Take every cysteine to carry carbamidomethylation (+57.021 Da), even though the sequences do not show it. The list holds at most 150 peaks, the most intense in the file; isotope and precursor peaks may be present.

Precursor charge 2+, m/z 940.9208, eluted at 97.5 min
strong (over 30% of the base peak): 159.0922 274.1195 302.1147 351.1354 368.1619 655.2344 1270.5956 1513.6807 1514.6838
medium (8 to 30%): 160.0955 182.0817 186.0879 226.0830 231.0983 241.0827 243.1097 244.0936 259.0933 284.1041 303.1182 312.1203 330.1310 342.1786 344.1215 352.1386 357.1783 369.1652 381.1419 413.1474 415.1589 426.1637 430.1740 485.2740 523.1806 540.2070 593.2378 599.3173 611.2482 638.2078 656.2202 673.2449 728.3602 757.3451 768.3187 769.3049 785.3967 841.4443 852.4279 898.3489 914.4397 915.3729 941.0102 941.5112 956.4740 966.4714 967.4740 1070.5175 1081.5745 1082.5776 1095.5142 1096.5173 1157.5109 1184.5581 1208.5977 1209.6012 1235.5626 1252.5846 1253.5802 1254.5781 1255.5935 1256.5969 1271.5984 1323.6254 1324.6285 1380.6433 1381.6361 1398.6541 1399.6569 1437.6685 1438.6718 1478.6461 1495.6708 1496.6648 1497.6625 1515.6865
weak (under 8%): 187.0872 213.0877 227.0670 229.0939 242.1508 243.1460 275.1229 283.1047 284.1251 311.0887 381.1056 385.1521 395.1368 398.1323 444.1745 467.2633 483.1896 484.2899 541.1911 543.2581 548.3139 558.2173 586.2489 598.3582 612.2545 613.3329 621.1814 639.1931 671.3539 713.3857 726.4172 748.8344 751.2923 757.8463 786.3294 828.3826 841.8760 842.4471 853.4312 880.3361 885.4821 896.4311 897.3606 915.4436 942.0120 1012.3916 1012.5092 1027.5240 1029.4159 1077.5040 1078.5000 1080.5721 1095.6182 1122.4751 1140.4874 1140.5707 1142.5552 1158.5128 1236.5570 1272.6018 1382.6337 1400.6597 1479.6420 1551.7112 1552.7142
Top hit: EEANNDLENKIQDWY
Chance of being right: 0.99
Theoretical neutral mass: 1879.8224 Da; Mass error: +2.5 ppm; Source protein: Keratin, type I cytoskeletal 9 (KRT9, P35527); Residues: 175-189; Precursor neutral mass: 1879.827 Da; Residues the ladder does not order: none
Fragment assignments:
imm(W): 159.0922
imm(W) iso1: 160.0955
y1+: 182.0817
internal AN: 186.0879
internal EN-H2O: 226.0830
internal NN: 229.0939
a2+: 231.0983
b2-H2O+: 241.0827
internal IQ: 242.1508
internal NK: 243.1460
internal EN: 244.0936
b2+: 259.0933
internal DW-CO: 274.1195
internal DW-CO iso1: 275.1229
internal DW: 302.1147
internal DW iso1: 303.1182
b3-H2O+: 312.1203
b3+: 330.1310
internal NND: 344.1215
internal LEN: 357.1783
y2+: 368.1619
y2+ iso1: 369.1652
internal ANND: 415.1589
b4-H2O+: 426.1637
internal QDW: 430.1740
b4+: 444.1745
y3+: 483.1896
internal NKIQ: 484.2899
internal LENK: 485.2740
b5-H2O+: 540.2070
b5-NH3+: 541.1911
internal IQDW: 543.2581
b5+: 558.2173
y4-H2O+: 593.2378
y4+: 611.2482
y4+ iso1: 612.2545
b6-H2O+: 655.2344
b6-NH3+: 656.2202
b6+: 673.2449
b13-NH3++: 748.8344
b13++: 757.3451
b13++ iso1: 757.8463
b7-H2O+: 768.3187
b7-NH3+: 769.3049
b7+: 786.3294
b14-NH3++: 841.8760
y6+: 852.4279
y6+ iso1: 853.4312
b8-H2O+: 897.3606
b8-NH3+: 898.3489
b8+: 915.3729
y7+: 966.4714
y7+ iso1: 967.4740
b9-NH3+: 1012.3916
b9+: 1029.4159
y8-H2O+: 1077.5040
y8-H2O+ iso1: 1078.5000
y8+: 1095.5142
y8+ iso1: 1096.5173
b10-NH3+: 1140.4874
b10+: 1157.5109
b10+ iso1: 1158.5128
y9+: 1208.5977
y9+ iso1: 1209.6012
b11-H2O+: 1252.5846
b11-H2O+ iso1: 1253.5802
b11-H2O+ iso2: 1254.5781
b11+: 1270.5956
b11+ iso1: 1271.5984
b11+ iso2: 1272.6018
y10+: 1323.6254
y10+ iso1: 1324.6285
b12-H2O+: 1380.6433
b12-NH3+: 1381.6361
b12-NH3+ iso1: 1382.6337
b12+: 1398.6541
b12+ iso1: 1399.6569
b12+ iso2: 1400.6597
y11+: 1437.6685
y11+ iso1: 1438.6718
b13-H2O+: 1495.6708
b13-NH3+: 1496.6648
b13-NH3+ iso1: 1497.6625
b13+: 1513.6807
b13+ iso1: 1514.6838
b13+ iso2: 1515.6865
y12+: 1551.7112
y12+ iso1: 1552.7142

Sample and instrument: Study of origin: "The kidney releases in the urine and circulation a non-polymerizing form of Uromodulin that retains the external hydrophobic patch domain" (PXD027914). Sampled organism(s): Homo sapiens. Conditions of this sample: method: Orbitrap Fusion Lumos, chymotrypsin digest, EThcD. The protein sample was treated with chymotrypsin for digestion. Ions fragmented via HCD.